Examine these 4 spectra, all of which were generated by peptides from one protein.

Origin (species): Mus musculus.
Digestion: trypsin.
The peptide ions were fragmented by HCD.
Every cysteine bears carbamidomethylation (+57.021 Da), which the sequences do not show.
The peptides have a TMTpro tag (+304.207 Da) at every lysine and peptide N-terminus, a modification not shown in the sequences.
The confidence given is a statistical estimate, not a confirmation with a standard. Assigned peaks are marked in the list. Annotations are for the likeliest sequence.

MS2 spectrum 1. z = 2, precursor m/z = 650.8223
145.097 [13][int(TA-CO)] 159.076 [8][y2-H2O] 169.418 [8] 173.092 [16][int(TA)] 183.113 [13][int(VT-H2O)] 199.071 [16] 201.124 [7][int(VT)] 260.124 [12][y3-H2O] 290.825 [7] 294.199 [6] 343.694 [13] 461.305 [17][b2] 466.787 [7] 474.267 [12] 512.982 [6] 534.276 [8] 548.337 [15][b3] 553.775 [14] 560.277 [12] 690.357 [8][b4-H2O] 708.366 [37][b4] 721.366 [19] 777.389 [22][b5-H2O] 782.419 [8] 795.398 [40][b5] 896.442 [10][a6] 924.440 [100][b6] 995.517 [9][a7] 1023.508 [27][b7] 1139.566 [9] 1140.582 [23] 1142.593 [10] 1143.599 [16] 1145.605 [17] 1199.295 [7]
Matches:
1. GVSCSEVTAS: 99%

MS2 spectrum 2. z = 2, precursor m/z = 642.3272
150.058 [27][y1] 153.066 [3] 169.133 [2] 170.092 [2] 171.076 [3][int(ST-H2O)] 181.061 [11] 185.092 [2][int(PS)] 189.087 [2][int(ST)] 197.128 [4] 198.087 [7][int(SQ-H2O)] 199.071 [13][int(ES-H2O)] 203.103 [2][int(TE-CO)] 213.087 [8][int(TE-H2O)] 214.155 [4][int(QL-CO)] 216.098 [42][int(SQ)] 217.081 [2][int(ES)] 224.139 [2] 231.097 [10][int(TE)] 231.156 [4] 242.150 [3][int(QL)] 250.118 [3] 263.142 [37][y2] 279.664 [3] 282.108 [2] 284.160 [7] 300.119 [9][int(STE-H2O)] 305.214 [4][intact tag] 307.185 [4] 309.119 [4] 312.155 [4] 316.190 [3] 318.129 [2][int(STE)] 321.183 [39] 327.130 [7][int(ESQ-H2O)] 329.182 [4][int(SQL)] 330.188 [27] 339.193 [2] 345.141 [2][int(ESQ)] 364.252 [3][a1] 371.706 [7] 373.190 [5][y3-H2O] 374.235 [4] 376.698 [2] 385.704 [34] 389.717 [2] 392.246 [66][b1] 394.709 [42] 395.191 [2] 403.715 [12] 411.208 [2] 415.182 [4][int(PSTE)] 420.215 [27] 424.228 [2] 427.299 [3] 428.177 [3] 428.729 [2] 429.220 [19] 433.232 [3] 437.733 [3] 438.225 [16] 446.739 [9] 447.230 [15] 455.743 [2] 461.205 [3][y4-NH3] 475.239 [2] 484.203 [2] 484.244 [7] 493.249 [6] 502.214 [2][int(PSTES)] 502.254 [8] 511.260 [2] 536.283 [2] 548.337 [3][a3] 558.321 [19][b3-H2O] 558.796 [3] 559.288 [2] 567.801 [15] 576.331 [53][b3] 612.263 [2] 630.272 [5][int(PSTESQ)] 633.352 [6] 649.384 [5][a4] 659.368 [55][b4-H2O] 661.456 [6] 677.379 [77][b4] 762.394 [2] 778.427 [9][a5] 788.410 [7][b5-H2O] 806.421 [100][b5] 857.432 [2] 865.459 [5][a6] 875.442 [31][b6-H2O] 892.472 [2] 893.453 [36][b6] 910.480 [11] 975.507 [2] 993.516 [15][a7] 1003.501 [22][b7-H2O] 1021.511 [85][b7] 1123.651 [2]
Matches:
1. SPSTESQLM: 99%

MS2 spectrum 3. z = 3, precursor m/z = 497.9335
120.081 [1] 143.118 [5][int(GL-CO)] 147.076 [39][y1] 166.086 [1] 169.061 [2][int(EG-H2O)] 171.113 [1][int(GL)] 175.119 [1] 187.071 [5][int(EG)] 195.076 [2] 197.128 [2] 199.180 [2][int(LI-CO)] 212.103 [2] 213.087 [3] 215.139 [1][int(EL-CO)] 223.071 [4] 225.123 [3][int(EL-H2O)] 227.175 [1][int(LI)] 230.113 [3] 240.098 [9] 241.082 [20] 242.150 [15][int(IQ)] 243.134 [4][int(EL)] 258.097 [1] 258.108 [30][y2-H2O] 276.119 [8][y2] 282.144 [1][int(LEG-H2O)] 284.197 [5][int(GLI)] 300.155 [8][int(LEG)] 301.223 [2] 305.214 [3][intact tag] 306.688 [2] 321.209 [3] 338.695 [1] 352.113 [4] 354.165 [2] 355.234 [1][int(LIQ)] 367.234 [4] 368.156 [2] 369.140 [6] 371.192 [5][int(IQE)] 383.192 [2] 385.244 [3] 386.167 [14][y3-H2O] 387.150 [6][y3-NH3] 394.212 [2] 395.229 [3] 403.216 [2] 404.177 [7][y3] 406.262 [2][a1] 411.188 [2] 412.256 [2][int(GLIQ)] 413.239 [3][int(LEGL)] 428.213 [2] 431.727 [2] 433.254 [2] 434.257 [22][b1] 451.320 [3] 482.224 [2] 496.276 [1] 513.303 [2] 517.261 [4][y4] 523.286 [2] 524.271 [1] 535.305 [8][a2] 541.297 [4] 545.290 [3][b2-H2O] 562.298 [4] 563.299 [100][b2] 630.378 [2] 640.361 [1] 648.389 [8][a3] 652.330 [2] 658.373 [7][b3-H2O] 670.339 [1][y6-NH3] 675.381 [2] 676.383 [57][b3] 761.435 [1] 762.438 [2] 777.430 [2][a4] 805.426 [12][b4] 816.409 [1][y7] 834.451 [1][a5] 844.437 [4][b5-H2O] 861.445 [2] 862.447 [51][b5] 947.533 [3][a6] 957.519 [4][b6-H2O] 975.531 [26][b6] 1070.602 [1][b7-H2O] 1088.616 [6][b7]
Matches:
1. EELEGLIQEQ: 99%

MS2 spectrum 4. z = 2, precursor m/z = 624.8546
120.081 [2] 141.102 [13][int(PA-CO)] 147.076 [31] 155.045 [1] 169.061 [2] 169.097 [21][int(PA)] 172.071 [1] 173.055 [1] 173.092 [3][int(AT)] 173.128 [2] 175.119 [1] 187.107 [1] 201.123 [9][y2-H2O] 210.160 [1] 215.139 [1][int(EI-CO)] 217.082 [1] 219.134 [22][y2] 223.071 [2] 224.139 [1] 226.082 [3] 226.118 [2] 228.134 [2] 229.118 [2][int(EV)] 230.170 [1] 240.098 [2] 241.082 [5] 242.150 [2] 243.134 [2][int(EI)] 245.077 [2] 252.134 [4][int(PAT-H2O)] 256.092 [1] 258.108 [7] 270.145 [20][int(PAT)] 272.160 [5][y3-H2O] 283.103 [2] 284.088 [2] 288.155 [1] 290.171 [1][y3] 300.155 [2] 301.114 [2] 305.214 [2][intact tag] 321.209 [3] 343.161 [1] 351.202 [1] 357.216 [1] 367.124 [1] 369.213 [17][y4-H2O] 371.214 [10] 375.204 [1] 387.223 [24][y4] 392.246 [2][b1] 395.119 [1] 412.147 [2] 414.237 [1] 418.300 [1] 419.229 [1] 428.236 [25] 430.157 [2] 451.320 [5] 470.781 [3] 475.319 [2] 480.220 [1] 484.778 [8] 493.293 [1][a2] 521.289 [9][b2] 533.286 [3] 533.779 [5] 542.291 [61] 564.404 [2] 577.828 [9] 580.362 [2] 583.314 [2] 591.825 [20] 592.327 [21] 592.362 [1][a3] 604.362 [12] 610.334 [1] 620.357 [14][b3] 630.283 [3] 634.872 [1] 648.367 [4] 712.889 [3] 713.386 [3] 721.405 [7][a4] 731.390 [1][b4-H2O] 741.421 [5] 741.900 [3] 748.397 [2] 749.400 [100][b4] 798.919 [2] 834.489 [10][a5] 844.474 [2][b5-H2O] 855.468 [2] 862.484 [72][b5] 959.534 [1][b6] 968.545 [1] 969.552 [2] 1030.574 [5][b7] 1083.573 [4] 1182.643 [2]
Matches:
1. SEVEIPATV: 99%

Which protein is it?
Beta-adducin (Add2, Q9QYB8).

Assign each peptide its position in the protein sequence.
EELEGLIQEQ (65-74), GVSCSEVTAS (174-183), SEVEIPATV (396-404), SPSTESQLM (530-538).

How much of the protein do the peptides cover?
A total of 38 of 725 residues (5%).